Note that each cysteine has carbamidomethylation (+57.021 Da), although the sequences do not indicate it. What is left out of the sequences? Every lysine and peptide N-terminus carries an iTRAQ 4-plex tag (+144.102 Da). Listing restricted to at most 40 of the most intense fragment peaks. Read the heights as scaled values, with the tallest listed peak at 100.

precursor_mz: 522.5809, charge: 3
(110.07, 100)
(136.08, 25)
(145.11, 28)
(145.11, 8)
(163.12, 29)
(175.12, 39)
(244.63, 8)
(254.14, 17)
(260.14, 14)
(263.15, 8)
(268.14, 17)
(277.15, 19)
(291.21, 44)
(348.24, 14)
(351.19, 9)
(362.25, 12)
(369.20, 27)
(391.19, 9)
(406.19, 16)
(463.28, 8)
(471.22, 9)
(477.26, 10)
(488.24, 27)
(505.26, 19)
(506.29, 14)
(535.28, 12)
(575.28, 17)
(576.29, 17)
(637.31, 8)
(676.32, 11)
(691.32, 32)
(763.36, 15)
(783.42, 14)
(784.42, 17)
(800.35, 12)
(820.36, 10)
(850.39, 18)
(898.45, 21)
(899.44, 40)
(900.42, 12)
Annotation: 175.12 -> y1, 391.19 -> y3, 488.24 -> y4, 244.63 -> y4++, 575.28 -> y5, 676.32 -> y6, 763.36 -> y7, 850.39 -> y8, 369.20 -> b2, 277.15 -> b4++, 471.22 -> y4-NH3, 351.19 -> b2-H2O, 535.28 -> b4-H2O, 268.14 -> b4-H2O++, 110.07 -> imm H, 136.08 -> imm Y, 145.11 -> cleaved tag
Match: SHPSYSSTSPSER
Reliability: confident
PTMs: only the fixed ones; Elemental formula: C62[13C]3H100N19[15N]O25; Calculated mass: 1564.7239 Da; Error: -2.0 ppm; Intensity explained: 50%; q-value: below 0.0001; Protein match: Glutamine synthetase (Glul, A0ABJ3FL53); Protein's organism: Mus musculus

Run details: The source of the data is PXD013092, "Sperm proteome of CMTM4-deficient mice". The sample originates from Mus musculus. The sample: material: sperm; itraq mix: Cmtm4 knockout and wild type. The proteins were cleaved with trypsin. Acquired on Q Exactive.